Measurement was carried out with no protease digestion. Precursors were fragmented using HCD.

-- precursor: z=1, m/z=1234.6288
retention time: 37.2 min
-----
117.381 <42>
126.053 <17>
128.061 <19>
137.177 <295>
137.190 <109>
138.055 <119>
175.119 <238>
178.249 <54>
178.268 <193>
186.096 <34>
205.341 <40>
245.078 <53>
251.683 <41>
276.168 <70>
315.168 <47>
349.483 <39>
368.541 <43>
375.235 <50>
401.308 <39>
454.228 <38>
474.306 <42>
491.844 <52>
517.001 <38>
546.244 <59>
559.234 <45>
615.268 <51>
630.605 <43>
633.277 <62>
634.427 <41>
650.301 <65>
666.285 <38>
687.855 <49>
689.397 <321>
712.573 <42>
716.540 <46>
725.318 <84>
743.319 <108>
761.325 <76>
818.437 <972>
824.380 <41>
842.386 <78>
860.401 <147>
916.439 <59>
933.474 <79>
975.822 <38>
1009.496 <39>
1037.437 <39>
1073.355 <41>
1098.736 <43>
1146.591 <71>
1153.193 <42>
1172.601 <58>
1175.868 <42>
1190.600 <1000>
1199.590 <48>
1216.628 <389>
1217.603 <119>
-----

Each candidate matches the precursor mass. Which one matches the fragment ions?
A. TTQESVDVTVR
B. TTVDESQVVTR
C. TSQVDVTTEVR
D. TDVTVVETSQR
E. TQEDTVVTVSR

B = TTVDESQVVTR.

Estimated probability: 99%
Peak assignments:
m/z 175.119: y1
m/z 276.168: y2
m/z 375.235: y3
m/z 474.306: y4
m/z 689.397: y6
m/z 818.437: y7
m/z 933.474: y8
m/z 546.244: b5
m/z 633.277: b6
m/z 761.325: b7
m/z 860.401: b8
m/z 916.439: y8-NH3
m/z 615.268: b6-H2O
m/z 743.319: b7-H2O
m/z 842.386: b8-H2O
m/z 1216.628: prec-H2O
m/z 1217.603: prec-NH3
m/z 245.078: internal DE
m/z 315.168: internal SQV